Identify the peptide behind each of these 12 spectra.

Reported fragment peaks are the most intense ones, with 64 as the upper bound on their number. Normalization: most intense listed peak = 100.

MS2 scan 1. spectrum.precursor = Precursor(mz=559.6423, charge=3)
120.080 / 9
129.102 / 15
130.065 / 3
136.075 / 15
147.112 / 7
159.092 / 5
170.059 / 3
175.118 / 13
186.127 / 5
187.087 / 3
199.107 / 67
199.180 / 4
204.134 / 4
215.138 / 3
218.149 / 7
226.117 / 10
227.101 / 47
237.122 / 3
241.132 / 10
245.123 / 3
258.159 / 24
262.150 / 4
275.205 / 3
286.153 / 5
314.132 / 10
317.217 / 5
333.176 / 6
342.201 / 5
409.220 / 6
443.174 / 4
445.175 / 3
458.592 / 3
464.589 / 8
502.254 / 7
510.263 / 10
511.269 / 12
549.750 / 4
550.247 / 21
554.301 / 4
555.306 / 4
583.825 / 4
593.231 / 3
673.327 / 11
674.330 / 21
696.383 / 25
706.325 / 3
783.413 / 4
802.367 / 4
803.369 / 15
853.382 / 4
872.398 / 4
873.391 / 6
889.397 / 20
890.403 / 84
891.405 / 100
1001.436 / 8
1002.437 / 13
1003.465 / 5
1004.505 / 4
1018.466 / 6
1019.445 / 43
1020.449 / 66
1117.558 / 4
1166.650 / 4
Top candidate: WVPQLADHNEIVKK
Estimated confidence: strong, 90%
PTMs: none
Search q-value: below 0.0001
Measured neutral mass: 1675.905 Da
Order taken from the database: W1-V2, P3-Q4, L5-V12
Interpreted peaks: 147.112 y1; 275.205 y2; 1166.650 y10; 583.825 y10^2+; 696.383 y12^2+; 464.589 y12^3+; 286.153 b2; 511.269 b4; 129.102 y1-18; 258.159 a2; 159.092 Imm-W

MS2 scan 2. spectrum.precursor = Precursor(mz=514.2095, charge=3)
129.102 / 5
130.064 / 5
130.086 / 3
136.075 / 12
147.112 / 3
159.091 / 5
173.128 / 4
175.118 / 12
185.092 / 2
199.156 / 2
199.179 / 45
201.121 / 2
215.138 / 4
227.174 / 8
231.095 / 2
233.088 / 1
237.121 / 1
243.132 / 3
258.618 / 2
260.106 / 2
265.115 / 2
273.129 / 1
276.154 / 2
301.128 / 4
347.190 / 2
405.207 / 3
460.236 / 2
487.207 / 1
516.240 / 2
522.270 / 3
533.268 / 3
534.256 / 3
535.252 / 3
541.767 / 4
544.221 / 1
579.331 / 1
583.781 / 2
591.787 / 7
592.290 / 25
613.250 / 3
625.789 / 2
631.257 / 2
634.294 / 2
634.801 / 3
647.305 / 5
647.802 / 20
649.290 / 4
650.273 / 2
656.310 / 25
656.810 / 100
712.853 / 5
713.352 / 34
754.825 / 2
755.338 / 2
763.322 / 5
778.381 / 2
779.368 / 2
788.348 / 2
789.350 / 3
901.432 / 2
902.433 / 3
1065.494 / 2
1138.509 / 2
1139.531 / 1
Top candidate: HYGWSM(+15.99)DDWAEK
Estimated confidence: strong, 90%
PTMs: oxidation on M6
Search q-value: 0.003
Measured neutral mass: 1539.607 Da
Order taken from the database: H1-Y2, G3-W4
Interpreted peaks: 147.112 y1; 276.154 y2; 347.190 y3; 533.268 y4; 763.322 y6; 301.128 b2; 544.221 b4; 631.257 b5; 129.102 y1-18; 130.086 y1-17; 516.240 y4-17; 613.250 b5-18; 273.129 a2; 136.075 Imm-Y; 159.091 Imm-W

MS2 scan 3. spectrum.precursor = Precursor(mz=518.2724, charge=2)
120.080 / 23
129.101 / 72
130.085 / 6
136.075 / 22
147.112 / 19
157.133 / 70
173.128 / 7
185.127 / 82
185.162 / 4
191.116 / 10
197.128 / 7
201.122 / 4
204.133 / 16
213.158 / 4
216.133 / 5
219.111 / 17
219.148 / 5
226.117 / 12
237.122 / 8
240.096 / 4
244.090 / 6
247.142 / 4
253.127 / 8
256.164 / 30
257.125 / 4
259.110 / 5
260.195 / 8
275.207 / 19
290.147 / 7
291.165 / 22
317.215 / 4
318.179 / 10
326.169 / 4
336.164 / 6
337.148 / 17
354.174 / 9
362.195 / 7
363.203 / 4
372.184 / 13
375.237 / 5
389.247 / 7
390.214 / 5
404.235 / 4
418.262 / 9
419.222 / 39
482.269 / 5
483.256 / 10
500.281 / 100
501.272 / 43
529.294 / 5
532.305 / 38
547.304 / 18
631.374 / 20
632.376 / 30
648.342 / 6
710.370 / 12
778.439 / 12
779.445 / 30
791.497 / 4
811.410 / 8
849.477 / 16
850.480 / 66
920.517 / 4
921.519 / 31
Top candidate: (-17.03)-QLTYETGLK
Estimated confidence: strong, 90%
PTMs: cyclisation to pyroglutamate on the N-terminus
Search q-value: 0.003
Measured neutral mass: 1034.530 Da
Order taken from the database: Q1-L2
Interpreted peaks: 147.112 y1; 260.195 y2; 317.215 y3; 418.262 y4; 547.304 y5; 710.370 y6; 811.410 y7; 326.169 b3; 129.101 y1-18; 130.085 y1-17; 201.122 y4-17^2+; 529.294 y5-18; 197.128 a2; 136.075 Imm-Y

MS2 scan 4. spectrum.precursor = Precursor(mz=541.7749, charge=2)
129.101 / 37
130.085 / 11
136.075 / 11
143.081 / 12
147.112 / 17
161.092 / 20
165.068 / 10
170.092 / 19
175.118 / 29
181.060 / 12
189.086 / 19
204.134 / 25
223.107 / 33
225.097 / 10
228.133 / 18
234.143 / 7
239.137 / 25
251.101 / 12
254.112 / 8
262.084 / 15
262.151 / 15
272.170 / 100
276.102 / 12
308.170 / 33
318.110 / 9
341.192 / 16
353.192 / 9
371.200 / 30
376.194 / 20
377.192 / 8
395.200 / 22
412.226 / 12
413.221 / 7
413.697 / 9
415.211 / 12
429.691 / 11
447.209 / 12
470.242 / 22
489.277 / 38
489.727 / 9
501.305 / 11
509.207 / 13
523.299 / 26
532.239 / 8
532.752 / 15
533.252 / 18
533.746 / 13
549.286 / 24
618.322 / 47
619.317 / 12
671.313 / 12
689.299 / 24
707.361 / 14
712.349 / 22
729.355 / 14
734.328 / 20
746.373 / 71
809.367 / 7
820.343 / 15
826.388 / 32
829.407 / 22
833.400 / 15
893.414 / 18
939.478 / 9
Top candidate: (+42.01)-TLNYHAHGK
Estimated confidence: very strong, 99%
PTMs: acetylation on the N-terminus
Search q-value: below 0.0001
Measured neutral mass: 1081.535 Da
Order taken from the database: none
Interpreted peaks: 147.112 y1; 204.134 y2; 341.192 y3; 412.226 y4; 549.286 y5; 712.349 y6; 826.388 y7; 413.697 y7^2+; 939.478 y8; 470.242 y8^2+; 671.313 b5; 129.101 y1-18; 130.085 y1-17; 395.200 y4-17; 809.367 y7-17; 239.137 b2-18; 533.252 p-17^2+; 136.075 Imm-Y

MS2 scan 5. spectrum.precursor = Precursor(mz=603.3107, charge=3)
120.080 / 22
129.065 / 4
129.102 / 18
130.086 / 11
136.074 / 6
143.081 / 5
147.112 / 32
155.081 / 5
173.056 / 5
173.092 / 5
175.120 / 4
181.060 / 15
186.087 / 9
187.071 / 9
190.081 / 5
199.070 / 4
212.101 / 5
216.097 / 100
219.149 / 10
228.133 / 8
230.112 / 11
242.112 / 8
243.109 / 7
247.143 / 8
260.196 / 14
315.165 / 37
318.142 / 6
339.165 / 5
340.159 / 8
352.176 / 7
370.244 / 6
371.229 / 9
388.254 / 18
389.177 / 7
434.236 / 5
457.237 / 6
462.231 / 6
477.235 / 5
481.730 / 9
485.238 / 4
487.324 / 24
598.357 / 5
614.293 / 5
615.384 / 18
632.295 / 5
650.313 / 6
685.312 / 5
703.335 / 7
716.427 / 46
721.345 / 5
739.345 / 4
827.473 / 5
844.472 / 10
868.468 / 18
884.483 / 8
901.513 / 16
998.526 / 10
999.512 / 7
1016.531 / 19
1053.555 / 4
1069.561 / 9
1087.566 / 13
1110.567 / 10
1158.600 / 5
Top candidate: SQVFSTAADGQTQVQIK
Estimated confidence: very strong, 99%
PTMs: none
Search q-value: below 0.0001
Measured neutral mass: 1806.910 Da
Order taken from the database: S1-Q2, S5-T6
Interpreted peaks: 147.112 y1; 260.196 y2; 388.254 y3; 487.324 y4; 615.384 y5; 716.427 y6; 844.472 y7; 901.513 y8; 1016.531 y9; 1087.566 y10; 1158.600 y11; 216.097 b2; 315.165 b3; 462.231 b4; 650.313 b6; 721.345 b7; 129.102 y1-18; 130.086 y1-17; 370.244 y3-18; 371.229 y3-17; 598.357 y5-17; 827.473 y7-17; 884.483 y8-17; 998.526 y9-18; 999.512 y9-17; 1069.561 y10-18; 199.070 b2-17; 632.295 b6-18; 703.335 b7-18; 434.236 a4; 143.081 internal AA; 155.081 internal TA-18; 173.056 internal DG; 173.092 internal TA; 186.087 internal GQ; 187.071 internal AD; 212.101 internal QT-18; 219.149 internal VF-28; 228.133 internal QV; 230.112 internal QT; 247.143 internal VF; 457.237 internal QTQV; 120.080 Imm-F

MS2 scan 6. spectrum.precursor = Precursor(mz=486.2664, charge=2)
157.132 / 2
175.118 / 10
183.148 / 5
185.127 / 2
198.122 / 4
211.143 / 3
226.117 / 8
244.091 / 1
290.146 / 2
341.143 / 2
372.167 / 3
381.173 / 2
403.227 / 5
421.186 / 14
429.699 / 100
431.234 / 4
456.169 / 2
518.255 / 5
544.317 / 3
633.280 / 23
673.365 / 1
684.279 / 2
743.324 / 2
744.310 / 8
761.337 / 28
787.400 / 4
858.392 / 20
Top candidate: LANEIANAR
Estimated confidence: strong, 90%
PTMs: none
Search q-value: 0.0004
Measured neutral mass: 970.518 Da
Order taken from the database: L1-A2, A6-A8
Interpreted peaks: 175.118 y1; 431.234 y4; 544.317 y5; 673.365 y6; 787.400 y7; 185.127 b2; 157.132 a2

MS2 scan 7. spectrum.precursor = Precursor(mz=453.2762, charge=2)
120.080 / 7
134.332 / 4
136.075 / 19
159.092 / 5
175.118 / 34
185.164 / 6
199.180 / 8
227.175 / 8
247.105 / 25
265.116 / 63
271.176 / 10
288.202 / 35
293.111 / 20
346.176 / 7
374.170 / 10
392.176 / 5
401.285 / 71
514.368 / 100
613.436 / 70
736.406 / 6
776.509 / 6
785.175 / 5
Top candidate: EYVLLLR
Estimated confidence: very strong, 99%
PTMs: none
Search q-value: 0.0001
Measured neutral mass: 904.538 Da
Order taken from the database: E1-Y2
Interpreted peaks: 175.118 y1; 288.202 y2; 401.285 y3; 514.368 y4; 613.436 y5; 293.111 b2; 392.176 b3; 271.176 y2-17; 374.170 b3-18; 265.116 a2; 199.180 internal LL-28; 227.175 internal LL; 136.075 Imm-Y

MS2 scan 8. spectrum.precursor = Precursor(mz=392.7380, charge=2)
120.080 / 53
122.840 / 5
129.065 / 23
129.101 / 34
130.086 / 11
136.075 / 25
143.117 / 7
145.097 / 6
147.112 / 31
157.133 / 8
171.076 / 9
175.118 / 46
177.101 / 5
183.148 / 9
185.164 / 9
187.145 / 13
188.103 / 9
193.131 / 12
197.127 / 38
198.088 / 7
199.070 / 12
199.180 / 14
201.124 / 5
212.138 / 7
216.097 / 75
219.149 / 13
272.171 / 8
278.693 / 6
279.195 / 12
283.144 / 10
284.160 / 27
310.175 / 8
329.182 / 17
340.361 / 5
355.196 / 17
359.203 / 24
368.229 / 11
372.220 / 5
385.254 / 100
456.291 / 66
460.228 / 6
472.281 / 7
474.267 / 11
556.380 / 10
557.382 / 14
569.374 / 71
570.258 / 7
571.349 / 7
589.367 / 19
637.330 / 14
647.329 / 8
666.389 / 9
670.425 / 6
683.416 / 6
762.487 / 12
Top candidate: TNLAPIR
Estimated confidence: very strong, 99%
PTMs: none
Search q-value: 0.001
Measured neutral mass: 783.461 Da
Order taken from the database: P5-I6
Interpreted peaks: 175.118 y1; 385.254 y3; 456.291 y4; 569.374 y5; 683.416 y6; 216.097 b2; 329.182 b3; 368.229 y3-17; 666.389 y6-17; 198.088 b2-18; 199.070 b2-17; 188.103 a2

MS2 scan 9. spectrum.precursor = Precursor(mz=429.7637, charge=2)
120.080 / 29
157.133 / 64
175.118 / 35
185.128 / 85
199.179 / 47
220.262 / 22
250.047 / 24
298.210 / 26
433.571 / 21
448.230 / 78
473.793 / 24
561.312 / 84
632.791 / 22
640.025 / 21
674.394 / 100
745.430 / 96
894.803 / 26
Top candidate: IALLWSR
Estimated confidence: very strong, 99%
PTMs: none
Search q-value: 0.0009
Measured neutral mass: 857.513 Da
Order taken from the database: W5-S6
Interpreted peaks: 175.118 y1; 448.230 y3; 561.312 y4; 674.394 y5; 745.430 y6; 185.128 b2; 298.210 b3; 157.133 a2

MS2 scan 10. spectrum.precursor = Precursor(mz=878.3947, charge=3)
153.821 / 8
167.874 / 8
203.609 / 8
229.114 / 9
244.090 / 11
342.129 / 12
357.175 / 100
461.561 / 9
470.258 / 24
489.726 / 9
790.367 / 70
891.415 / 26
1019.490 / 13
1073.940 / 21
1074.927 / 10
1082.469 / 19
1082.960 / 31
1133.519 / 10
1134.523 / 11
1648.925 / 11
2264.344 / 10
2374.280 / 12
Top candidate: LDQIPEDPSEASM(+15.99)ANQTPSEQSSR
Estimated confidence: strong, 90%
PTMs: oxidation on M13
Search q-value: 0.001
Measured neutral mass: 2632.162 Da
Order taken from the database: L1-Q3, P5-A14, P18-R24
Interpreted peaks: 790.367 y7; 891.415 y8; 1019.490 y9; 1133.519 y10; 1082.469 y20^2+; 357.175 b3; 470.258 b4; 1073.940 y20-17^2+; 244.090 internal DQ; 342.129 internal PED; 1134.523 y10 isotope

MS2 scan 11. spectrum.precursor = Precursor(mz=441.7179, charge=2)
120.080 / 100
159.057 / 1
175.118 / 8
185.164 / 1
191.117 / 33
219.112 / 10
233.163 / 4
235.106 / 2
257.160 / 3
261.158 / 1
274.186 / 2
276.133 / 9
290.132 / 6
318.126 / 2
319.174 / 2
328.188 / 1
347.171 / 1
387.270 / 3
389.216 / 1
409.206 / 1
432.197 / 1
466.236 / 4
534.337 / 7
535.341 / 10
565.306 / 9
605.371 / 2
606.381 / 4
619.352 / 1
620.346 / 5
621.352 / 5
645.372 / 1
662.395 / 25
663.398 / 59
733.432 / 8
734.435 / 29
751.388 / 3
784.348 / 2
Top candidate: MWVFSGR
Estimated confidence: very strong, 98%
PTMs: none
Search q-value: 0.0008
Measured neutral mass: 881.421 Da
Order taken from the database: S5-G6
Interpreted peaks: 175.118 y1; 319.174 y3; 466.236 y4; 565.306 y5; 751.388 y6; 318.126 b2; 290.132 a2; 120.080 Imm-F

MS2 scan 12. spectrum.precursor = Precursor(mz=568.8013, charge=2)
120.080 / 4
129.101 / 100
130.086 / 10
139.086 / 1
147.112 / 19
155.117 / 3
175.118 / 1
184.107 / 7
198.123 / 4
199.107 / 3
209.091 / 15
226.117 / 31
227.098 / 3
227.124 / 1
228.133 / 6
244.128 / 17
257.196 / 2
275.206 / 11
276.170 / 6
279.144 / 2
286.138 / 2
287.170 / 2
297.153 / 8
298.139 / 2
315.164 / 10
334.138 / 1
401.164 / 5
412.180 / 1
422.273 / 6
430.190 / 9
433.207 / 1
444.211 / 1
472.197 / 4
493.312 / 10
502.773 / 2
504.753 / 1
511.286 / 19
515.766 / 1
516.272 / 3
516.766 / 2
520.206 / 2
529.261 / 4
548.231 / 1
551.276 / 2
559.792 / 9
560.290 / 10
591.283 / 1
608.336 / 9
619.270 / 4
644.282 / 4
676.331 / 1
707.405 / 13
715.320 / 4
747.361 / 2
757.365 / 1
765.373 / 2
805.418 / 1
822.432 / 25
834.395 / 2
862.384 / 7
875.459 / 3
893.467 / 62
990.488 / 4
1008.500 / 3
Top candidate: DKADVDAFKK
Estimated confidence: very strong, 99%
PTMs: none
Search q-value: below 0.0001
Measured neutral mass: 1135.588 Da
Order taken from the database: none
Interpreted peaks: 147.112 y1; 275.206 y2; 422.273 y3; 493.312 y4; 608.336 y5; 707.405 y6; 822.432 y7; 893.467 y8; 511.286 y9^2+; 244.128 b2; 315.164 b3; 430.190 b4; 529.261 b5; 644.282 b6; 715.320 b7; 862.384 b8; 990.488 b9; 129.101 y1-18; 130.086 y1-17; 257.196 y2-18; 875.459 y8-18; 502.773 y9-17^2+; 226.117 b2-18; 297.153 b3-18; 298.139 b3-17; 412.180 b4-18; 287.170 a3; 834.395 a8; 559.792 p-18^2+; 560.290 p-17^2+; 276.170 internal FK; 286.138 internal ADV; 334.138 internal DAF; 401.164 internal ADVD; 433.207 internal VDAF; 120.080 Imm-F

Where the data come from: Organism: Caenorhabditis elegans. Conditions of this sample: material: embryos; treatment: heat stress (26 °C); extract: GFP-Trap immunoprecipitation. Enzyme: trypsin. The mass spectrometer used was Orbitrap Exploris 480, with HCD as the fragmentation method.